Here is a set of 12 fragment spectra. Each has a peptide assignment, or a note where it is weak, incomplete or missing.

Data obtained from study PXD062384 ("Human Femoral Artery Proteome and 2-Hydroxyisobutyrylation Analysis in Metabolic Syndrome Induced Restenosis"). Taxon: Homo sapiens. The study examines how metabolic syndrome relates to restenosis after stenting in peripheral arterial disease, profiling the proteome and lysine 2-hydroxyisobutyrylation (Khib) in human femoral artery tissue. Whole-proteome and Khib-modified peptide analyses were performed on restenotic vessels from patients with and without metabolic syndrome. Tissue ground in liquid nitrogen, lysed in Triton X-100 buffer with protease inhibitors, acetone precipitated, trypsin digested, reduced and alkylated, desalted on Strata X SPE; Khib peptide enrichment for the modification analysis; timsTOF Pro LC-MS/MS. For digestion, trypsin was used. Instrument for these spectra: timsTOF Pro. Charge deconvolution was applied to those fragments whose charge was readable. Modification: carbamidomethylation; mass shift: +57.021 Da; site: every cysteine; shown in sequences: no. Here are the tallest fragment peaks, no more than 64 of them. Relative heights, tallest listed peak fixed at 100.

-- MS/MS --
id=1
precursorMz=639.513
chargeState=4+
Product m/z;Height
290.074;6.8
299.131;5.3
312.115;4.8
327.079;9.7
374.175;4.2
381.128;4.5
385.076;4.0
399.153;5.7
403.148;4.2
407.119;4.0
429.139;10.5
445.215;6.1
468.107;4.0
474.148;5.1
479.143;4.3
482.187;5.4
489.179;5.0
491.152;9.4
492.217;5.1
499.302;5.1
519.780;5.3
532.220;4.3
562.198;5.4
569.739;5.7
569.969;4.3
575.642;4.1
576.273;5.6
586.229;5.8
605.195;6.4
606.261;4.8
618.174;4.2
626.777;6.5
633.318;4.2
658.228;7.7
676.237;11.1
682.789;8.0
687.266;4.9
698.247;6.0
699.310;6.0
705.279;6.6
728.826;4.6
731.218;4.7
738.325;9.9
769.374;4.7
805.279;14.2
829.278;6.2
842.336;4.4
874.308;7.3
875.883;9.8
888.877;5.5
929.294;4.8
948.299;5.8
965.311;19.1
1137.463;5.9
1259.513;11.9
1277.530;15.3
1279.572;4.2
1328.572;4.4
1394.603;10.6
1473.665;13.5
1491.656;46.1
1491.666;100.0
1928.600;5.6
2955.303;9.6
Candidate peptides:
#1 GGCSENAECVPGSLGTHHCTCHK - 90%
Fragment matches:
y5: 705.28
y6: 842.34
y9: 1137.46
y12: 1394.60
y13: 1491.66
y15²⁺: 875.88
b5: 491.15
b6: 605.20
b7: 676.24
b8: 805.28
b9: 965.31
y5-H2O: 687.27
y8-NH3²⁺: 532.22
y13-H2O: 1473.67
b7-H2O: 658.23

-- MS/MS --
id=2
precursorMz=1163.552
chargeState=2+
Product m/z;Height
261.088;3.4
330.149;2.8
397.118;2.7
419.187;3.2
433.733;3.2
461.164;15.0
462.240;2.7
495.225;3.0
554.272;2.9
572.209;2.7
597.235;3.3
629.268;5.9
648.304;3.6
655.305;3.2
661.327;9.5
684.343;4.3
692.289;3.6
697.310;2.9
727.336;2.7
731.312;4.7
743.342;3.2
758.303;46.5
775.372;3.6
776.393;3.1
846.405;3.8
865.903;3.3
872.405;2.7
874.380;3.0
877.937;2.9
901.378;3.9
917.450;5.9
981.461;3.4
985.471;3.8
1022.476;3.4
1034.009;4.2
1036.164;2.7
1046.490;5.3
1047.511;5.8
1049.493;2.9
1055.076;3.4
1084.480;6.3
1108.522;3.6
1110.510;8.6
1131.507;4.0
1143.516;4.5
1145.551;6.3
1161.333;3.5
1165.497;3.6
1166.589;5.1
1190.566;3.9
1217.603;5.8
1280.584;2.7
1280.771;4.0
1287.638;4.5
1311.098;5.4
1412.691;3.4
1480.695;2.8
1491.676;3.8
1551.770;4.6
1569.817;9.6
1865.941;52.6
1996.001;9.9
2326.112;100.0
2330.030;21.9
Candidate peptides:
#1 MEAEPAEPLAAAVEAANGAEQTR - 99%
Fragment matches:
y6: 661.33
y7: 775.37
y8: 846.41
y9: 917.45
y10: 1046.49
y11: 1145.55
y13: 1287.64
y19: 1865.94
b2: 261.09
b4: 461.16
b6: 629.27
b7: 758.30
b11: 1110.51
b15: 1480.70
y16-NH3: 1551.77
y16-NH3²⁺: 776.39
p: 2326.11

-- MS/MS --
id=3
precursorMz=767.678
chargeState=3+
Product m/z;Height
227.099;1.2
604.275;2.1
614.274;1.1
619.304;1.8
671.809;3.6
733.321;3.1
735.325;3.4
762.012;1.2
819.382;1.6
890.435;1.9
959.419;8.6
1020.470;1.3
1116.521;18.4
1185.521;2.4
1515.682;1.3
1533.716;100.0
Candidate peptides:
#1 KSCVEEPEPEPEAAEGDGDKK - 90%
Fragment matches:
y6: 619.30
y8: 819.38
y9: 890.44
y11: 1116.52
y13²⁺: 671.81
b5: 604.28
b6: 733.32
b8: 959.42
b10: 1185.52
y12-H2O²⁺: 614.27
p-NH3³⁺: 762.01

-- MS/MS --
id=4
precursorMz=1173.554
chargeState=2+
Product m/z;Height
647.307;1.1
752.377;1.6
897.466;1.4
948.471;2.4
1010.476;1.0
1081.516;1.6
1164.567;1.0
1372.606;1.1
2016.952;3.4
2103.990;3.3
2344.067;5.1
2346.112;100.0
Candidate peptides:
#1 IESPGYLTSPGYPHSYHPSEK - 90%
Fragment matches:
y9: 1081.52
y18: 2016.95
y19: 2103.99
b6: 647.31
b9: 948.47
p-H2O²⁺: 1164.57
p: 2346.11

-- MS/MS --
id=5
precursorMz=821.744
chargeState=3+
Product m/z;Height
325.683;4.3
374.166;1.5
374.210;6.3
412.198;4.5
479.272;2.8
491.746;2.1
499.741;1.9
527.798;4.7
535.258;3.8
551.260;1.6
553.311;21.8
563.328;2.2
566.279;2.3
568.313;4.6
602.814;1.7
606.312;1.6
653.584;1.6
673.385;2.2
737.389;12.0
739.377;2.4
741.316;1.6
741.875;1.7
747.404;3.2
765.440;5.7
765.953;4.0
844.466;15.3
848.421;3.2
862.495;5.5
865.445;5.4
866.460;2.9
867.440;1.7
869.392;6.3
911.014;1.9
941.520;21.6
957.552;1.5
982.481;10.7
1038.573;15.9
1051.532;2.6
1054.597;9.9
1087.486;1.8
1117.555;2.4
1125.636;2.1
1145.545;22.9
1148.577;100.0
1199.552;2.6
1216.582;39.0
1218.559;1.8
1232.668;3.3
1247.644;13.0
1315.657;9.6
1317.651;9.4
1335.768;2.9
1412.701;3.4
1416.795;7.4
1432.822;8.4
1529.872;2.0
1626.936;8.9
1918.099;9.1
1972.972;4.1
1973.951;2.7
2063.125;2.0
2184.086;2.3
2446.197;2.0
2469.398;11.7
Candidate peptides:
#1 KAFCSFQIYAVPWQGTMTLSK - 90%
Fragment matches:
y7: 737.39
y8: 865.45
y9: 1051.53
y10: 1148.58
y11: 1247.64
b7: 869.39
b8: 982.48
b8²⁺: 491.75
b9: 1145.55
b10: 1216.58
b11: 1315.66
b12: 1412.70
y8-NH3: 848.42
y10-NH3²⁺: 566.28
b10-NH3: 1199.55
a9: 1117.56
internal PWQ: 412.20

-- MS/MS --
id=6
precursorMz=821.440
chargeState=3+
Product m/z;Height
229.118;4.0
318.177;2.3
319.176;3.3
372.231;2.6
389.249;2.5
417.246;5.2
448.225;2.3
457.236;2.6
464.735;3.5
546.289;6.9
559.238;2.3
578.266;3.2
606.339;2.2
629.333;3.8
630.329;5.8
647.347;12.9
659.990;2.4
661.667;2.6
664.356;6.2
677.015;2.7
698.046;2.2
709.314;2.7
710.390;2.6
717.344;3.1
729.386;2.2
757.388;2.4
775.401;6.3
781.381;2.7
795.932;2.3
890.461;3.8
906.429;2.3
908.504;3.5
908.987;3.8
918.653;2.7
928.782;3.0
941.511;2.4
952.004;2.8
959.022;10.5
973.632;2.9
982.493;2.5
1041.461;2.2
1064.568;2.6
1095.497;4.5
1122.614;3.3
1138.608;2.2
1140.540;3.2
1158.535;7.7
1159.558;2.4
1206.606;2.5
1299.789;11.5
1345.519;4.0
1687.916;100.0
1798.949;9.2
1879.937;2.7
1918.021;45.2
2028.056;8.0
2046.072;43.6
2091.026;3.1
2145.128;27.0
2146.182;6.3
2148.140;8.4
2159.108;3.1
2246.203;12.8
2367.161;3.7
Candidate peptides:
#1 AFVVETQPCMPQTPHRPLILK - 90%
Fragment matches:
y8: 973.63
y11: 1299.79
y13²⁺: 795.93
y14: 1687.92
y15²⁺: 908.50
y16²⁺: 959.02
y17: 2046.07
y18: 2145.13
y19²⁺: 1122.61
b3: 318.18
b4: 417.25
b5: 546.29
b6: 647.35
b7: 775.40
y15-NH3: 1798.95
y17-H2O: 2028.06
y18-NH3²⁺: 1064.57
b6-H2O: 629.33
b7-H2O: 757.39
internal VE: 229.12

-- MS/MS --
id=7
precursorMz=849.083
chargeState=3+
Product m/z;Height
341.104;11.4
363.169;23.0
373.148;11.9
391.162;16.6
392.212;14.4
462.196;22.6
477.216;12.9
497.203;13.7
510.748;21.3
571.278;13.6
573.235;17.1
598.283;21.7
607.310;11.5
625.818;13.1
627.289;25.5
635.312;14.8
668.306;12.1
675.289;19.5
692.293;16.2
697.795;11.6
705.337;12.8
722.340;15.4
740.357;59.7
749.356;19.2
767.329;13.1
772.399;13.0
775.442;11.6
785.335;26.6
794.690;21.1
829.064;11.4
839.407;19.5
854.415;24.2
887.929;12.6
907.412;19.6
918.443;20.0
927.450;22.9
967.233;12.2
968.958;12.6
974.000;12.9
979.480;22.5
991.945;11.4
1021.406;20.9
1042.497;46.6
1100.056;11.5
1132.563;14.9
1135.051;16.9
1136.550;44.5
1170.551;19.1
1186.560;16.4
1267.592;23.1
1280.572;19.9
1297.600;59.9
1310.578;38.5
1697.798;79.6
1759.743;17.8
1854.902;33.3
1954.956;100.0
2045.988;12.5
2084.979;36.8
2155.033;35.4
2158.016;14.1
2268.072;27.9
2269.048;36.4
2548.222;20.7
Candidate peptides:
#1 EFNAEVHRKHIMGQNVADYMR - 90%
Fragment matches:
y11: 1297.60
y16: 1954.96
y17²⁺: 1042.50
y18: 2155.03
y19: 2269.05
y19²⁺: 1135.05
b3: 391.16
b4: 462.20
b14²⁺: 839.41
y11-NH3: 1280.57
b3-H2O: 373.15
b5-H2O: 573.24
b15-NH3²⁺: 887.93
a3: 363.17

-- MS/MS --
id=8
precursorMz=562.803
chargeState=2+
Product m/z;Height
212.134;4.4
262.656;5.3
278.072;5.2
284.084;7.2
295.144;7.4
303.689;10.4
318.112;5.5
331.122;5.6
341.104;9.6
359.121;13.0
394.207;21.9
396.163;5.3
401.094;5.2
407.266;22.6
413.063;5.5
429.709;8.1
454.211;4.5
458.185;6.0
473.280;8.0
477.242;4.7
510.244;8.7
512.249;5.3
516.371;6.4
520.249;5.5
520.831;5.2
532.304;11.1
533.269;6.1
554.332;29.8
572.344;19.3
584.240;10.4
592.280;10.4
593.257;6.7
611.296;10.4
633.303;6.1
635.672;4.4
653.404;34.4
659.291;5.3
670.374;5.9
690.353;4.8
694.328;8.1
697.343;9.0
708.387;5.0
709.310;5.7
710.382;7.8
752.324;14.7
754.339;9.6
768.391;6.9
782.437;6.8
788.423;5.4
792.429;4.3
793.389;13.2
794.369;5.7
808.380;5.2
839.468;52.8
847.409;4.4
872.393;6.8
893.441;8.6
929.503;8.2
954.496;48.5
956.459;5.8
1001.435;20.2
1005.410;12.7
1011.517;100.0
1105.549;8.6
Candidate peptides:
#1 LGDGEVFFLK - 99%
Fragment matches:
y3: 407.27
y4: 554.33
y5: 653.40
y7: 839.47
y8: 954.50
y9: 1011.52
internal FF: 295.14
internal GDGE: 359.12

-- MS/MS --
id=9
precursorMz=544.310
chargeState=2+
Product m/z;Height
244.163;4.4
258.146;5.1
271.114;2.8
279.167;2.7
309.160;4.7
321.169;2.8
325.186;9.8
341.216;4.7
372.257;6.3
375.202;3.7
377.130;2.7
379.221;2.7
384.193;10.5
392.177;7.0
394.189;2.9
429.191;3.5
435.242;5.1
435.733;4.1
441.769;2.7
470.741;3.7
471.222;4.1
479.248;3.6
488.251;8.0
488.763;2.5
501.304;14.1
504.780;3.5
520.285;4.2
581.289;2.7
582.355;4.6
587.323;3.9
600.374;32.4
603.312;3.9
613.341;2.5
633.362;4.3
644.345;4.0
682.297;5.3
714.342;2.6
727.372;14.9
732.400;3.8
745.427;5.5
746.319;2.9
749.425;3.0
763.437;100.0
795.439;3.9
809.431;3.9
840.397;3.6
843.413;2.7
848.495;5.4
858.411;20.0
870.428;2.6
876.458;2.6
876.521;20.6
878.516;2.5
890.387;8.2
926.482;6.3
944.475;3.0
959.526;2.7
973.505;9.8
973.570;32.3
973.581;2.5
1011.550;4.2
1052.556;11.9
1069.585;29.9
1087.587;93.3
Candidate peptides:
#1 NPLYVEKPK - 99%
Fragment matches:
y2: 244.16
y3: 372.26
y4: 501.30
y5: 600.37
y6: 763.44
y7: 876.52
y8: 973.57
b3: 325.19
b4: 488.25
b5: 587.32
y5-H2O: 582.36
y6-H2O: 745.43
b4-NH3: 471.22
internal EK: 258.15

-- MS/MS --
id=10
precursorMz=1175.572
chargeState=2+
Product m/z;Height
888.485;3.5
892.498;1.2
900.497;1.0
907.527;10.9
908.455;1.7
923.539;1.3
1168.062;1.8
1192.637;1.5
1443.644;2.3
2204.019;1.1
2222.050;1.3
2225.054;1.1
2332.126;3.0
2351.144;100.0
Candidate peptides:
#1 YGNQVSEHTLGTVHTHSAHFK - 60%
#2 another sequence or form - 40%
Fragment matches:
b20: 2204.02

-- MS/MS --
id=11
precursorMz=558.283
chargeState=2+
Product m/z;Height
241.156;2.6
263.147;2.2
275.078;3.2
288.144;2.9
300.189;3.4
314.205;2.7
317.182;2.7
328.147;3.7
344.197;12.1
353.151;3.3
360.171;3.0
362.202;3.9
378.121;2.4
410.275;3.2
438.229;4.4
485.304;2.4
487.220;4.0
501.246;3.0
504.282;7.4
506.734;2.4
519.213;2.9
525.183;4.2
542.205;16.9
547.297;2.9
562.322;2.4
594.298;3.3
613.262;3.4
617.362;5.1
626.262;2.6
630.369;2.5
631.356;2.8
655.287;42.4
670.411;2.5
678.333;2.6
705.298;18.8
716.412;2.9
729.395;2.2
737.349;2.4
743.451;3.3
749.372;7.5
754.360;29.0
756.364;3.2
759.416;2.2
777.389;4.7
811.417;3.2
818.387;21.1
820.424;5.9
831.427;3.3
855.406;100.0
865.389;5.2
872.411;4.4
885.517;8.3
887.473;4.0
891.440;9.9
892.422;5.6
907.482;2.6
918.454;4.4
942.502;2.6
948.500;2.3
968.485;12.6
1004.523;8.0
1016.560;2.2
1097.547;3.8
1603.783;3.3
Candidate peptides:
#1 LFSMM(ox)KTNK - 35%
#2 LFSM(ox)MKTNK - 30%
#3 another sequence or form - 35%
Fragment matches under the best match:
y3: 362.20
b5: 626.26
b6: 754.36
b7: 855.41
y3-H2O: 344.20
b6-NH3: 737.35

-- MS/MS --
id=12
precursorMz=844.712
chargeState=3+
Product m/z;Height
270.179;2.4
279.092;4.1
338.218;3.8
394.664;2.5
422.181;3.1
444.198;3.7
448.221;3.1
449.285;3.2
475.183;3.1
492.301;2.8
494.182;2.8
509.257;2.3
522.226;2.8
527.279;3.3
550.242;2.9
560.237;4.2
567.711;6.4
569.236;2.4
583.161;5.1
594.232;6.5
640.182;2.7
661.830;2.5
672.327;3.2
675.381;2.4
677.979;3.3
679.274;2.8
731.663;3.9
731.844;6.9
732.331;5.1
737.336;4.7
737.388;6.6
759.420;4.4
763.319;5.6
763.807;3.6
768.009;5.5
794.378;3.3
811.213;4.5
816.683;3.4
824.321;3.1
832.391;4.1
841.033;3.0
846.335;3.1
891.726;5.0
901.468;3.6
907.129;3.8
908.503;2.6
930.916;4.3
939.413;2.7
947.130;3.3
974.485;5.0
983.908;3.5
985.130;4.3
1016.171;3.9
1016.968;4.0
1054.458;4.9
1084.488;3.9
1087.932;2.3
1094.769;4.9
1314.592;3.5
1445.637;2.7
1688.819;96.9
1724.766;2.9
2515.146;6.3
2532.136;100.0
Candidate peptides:
#1 VDSAEGLHVVLYDCSVGHGDCSR - 90%
Fragment matches:
y3: 422.18
y5: 594.23
y7²⁺: 394.66
y8²⁺: 444.20
y13²⁺: 763.32
y16²⁺: 930.92
b7: 672.33
p: 2532.14